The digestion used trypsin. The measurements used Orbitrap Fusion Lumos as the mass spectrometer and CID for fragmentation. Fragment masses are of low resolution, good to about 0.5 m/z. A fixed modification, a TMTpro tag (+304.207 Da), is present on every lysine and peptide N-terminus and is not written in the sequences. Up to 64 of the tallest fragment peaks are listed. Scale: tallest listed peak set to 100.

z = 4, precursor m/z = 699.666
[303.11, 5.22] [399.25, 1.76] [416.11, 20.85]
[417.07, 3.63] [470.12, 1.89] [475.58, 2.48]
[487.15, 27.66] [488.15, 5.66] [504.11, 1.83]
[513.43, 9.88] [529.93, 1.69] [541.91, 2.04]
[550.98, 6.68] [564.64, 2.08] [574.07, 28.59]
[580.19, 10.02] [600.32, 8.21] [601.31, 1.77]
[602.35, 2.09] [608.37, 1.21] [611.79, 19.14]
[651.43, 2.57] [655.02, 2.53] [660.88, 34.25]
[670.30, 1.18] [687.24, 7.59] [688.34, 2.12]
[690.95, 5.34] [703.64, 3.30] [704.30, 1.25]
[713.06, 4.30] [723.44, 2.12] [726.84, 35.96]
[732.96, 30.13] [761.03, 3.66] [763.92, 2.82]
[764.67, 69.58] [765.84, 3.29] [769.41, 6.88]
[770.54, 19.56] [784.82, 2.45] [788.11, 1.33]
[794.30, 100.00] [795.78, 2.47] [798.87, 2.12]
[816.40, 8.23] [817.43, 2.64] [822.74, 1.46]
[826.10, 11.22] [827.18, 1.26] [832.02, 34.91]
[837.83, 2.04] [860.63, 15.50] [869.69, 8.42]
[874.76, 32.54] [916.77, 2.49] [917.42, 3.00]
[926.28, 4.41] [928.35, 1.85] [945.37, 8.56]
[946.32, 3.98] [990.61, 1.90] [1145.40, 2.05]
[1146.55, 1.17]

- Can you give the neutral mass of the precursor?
  2794.635 Da, from (m/z − 1.00728) × 4.

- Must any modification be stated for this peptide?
  The answer is no.

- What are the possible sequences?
  LLPLHHLPAQLLSIEESLALQR (99%)

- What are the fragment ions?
  m/z 303.11: y2
m/z 416.11: y3
m/z 417.07: y3 13C
m/z 487.15: y4
m/z 488.15: y4 13C
m/z 513.43: b11(3+)
m/z 580.19: b13(3+)
m/z 600.32: y5 or a3
m/z 660.88: b15(3+)
m/z 687.24: y6
m/z 688.34: y6 13C
m/z 732.96: b17(3+)
m/z 769.41: b11(2+)
m/z 770.54: b18(3+)
m/z 794.30: b19(3+)
m/z 816.40: y7
m/z 817.43: y7 13C
m/z 826.10: b12(2+)
m/z 832.02: b20(3+)
m/z 860.63: b13-H2O(2+)
m/z 869.69: b13(2+)
m/z 874.76: b21(3+)
m/z 945.37: y8
m/z 946.32: y8 13C
m/z 1145.40: y10
m/z 1146.55: y10 13C

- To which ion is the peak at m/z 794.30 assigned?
  m/z 794.30 represents b19(3+), namely the first 19 residues (LLPLHHLPAQLLSIEESLA), charge 3+.

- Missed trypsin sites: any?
  Zero.

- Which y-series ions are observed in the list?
  y2, y3, y4, y6, y7, y8 and y10.